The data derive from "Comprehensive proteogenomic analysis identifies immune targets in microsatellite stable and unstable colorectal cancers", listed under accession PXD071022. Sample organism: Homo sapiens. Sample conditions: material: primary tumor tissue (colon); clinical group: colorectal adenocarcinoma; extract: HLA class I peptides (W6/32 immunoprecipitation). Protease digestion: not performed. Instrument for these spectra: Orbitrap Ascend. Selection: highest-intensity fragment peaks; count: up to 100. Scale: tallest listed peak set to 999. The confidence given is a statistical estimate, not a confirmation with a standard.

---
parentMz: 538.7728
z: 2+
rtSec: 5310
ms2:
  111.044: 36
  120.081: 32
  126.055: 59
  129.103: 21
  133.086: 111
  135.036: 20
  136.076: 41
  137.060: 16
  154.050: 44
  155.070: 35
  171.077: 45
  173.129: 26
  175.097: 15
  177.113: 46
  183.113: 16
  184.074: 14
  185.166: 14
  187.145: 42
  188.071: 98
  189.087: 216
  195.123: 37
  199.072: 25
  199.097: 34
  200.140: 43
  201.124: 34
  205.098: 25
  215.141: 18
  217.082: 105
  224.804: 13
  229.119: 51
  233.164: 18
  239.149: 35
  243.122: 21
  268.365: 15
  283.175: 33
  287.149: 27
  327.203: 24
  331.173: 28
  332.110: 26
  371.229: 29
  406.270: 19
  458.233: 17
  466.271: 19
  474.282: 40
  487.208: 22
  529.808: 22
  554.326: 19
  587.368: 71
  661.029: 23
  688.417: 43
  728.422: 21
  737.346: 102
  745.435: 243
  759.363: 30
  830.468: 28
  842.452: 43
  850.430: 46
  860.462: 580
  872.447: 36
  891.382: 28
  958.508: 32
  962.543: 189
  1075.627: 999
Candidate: SEDGTLRLW (0.99)
Modifications: none; Calculated mass: 1075.5298 Da; Matched intensity: 35%; Cleavages seen: 7 of 8; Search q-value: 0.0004; Observed mass: 1075.531 Da
What each peak is:
189.09 → a2
199.07 → b2-18
205.10 → y1
217.08 → b2
332.11 → b3
474.28 → y3
587.37 → y4
688.42 → y5
745.44 → y6
759.36 → b7
842.45 → y7-18
860.46 → y7
872.45 → b8